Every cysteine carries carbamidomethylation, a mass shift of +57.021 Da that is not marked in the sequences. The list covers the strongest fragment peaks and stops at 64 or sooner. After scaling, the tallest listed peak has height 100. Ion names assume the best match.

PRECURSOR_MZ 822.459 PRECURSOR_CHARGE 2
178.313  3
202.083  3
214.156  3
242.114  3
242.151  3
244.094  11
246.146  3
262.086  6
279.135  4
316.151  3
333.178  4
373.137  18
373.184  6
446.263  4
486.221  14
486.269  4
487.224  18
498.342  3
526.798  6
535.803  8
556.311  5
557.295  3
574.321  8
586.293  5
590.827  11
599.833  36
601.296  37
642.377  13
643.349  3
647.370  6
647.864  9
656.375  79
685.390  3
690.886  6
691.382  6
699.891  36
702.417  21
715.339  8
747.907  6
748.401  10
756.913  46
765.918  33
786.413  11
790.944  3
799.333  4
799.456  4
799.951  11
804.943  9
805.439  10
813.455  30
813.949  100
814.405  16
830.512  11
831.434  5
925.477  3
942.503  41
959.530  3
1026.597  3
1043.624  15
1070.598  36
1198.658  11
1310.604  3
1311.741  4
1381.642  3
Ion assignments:
813.949  parent-NH3^2
656.375  b(11)^2
756.913  b(13)^2
942.503  b(8)
601.296  b(5)
1070.598  b(9)
699.891  b(12)^2
599.833  b(10)^2
813.455  parent-H2O^2
702.417  y(6)
814.405  b(7)
1043.624  y(9)
830.512  y(7)
1198.658  b(10)
590.827  b(10)-H2O^2
786.413  a(7)
748.401  b(13)-NH3^2
647.864  b(11)-NH3^2
715.339  b(6)
535.803  b(9)^2
574.321  y(5)
691.382  b(12)-NH3^2
690.886  b(12)-H2O^2
747.907  b(13)-H2O^2
647.370  b(11)-H2O^2
373.184  b(3)
526.798  b(9)-H2O^2
556.311  y(5)-H2O
333.178  y(3)
486.269  b(4)
446.263  y(4)
1311.741  b(11)
246.146  y(2)
685.390  y(6)-NH3
214.156  int(QI-CO)
242.151  int(QI)
1026.597  y(9)-NH3
557.295  y(5)-NH3
498.342  int(KKQI)
202.083  int(SN)
925.477  b(8)-NH3
316.151  y(3)-NH3
Best hit: RSEIDNVKKQISNL - 99%
Mods: none | Bonds covered: 11 of 13 | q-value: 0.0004 | Protein's organism: Homo sapiens

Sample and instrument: The sample analysed here came from Homo sapiens. Experimental condition: method: Orbitrap Fusion Lumos, chymotrypsin digest, EThcD. The digest was prepared with chymotrypsin. Fragmentation type: HCD.